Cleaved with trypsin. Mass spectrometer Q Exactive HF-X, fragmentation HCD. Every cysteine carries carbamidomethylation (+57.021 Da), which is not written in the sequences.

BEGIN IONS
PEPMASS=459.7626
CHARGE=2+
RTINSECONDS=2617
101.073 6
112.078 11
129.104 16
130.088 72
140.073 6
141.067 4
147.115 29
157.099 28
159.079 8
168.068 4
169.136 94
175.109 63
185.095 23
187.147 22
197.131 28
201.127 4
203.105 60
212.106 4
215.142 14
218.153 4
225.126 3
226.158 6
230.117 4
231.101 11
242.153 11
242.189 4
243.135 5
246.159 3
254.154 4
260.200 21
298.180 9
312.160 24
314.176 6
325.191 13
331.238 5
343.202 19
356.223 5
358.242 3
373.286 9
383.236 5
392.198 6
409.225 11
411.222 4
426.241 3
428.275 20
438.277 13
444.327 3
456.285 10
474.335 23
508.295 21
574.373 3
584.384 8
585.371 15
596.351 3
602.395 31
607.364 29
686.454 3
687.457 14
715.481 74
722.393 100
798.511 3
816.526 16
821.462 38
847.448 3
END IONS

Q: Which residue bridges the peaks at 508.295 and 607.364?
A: Gap: 99.069 | Match: valine (V) | Residue mass: 99.068

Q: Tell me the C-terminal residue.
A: R, that is, arginine.

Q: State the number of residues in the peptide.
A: It contains 8 residues.

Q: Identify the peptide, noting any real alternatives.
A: PVDVVYAR - near certain

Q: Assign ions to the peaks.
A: a2 at 169.136 | b2 at 197.131 | y2 at 246.159 | b3 at 312.160 | int(VDV) at 314.176 | y3-NH3 at 392.198 | y3 at 409.225 | y4 at 508.295 | y5 at 607.364 | y6 at 722.393 | y7 at 821.462

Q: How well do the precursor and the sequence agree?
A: Against the calculated m/z of 459.7558, the error is +14.8 ppm.

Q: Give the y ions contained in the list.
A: y2, y3, y4, y5, y6 and y7.

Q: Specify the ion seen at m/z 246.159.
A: Ion: y2. m/z: 246.159. Corresponds to the last 2 residues (AR), charge 1+.